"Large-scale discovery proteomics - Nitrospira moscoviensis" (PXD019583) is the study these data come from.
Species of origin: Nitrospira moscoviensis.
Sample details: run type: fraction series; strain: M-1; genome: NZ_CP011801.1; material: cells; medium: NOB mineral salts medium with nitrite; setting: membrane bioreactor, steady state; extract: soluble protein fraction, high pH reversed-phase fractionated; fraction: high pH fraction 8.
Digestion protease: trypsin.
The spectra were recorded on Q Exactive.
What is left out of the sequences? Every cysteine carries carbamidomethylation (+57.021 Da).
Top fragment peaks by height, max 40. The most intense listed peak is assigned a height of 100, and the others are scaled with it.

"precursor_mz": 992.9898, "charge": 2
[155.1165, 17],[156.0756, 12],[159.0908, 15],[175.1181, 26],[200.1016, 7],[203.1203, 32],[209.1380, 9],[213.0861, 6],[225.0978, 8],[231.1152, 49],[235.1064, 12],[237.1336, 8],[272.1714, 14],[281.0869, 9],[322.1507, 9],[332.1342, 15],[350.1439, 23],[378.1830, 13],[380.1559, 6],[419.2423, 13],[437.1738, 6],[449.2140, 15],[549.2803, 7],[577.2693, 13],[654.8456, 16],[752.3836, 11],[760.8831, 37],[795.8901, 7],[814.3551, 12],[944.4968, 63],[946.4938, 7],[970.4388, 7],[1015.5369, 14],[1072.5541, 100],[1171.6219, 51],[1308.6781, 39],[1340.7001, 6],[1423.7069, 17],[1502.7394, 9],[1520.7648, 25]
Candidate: VMFSPN[Deamidated]HVGAPWLEMIR
Confidence in the match: secure, 99%
Modifications: deamidation on N6 | Formula: C91H137N23O23S2 | Monoisotopic mass: 1983.9699 Da | Explained intensity: 83% | Bond coverage: 11 of 16 | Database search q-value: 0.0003 | From protein: Plastocyanin-like domain-containing protein (NITMOv2_3660, A0A0K2GHG0) | Protein positions: 686-702
Ions assigned: immonium W = 159.0908; y1 = 175.1181; a2 = 203.1203; HV-CO internal = 209.1380; PN[Deamidated] internal = 213.0861; b2 = 231.1152; FS internal = 235.1064; HV internal = 237.1336; PN[Deamidated]H internal = 350.1439; b3 = 378.1830; y3 = 419.2423; SPN[Deamidated]H internal = 437.1738; PN[Deamidated]HV internal = 449.2140; PN[Deamidated]HVGA internal = 577.2693; y11++ = 654.8456; y13++ = 760.8831; y14-NH3++ = 795.8901; b7 = 814.3551; y7 = 944.4968; b9 = 970.4388; y8 = 1015.5369; y9 = 1072.5541; y10 = 1171.6219; y11 = 1308.6781; y12 = 1423.7069; y13-H2O = 1502.7394; y13 = 1520.7648